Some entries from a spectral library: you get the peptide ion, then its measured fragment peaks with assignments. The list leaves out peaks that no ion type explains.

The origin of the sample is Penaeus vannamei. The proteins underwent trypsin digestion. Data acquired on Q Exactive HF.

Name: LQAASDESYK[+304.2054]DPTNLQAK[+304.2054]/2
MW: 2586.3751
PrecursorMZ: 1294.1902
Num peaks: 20
242.150 204 b2
313.186 174 b3
426.234 52 internal PTNL
451.316 805 y1
522.355 420 y2
633.389 118 y3-NH3
650.413 215 y3
763.495 148 y4
877.536 89 y5
937.031 94 y11^2
992.544 57 y12-H2O^2
1001.545 101 y12^2
1057.629 59 y7-H2O
1058.608 82 y7-NH3
1075.639 999 y7
1173.620 70 y16^2
1190.671 224 y8
1285.679 123 prec-NH3^2
1397.717 104 b10
1512.748 506 b11
Conf.: 0.99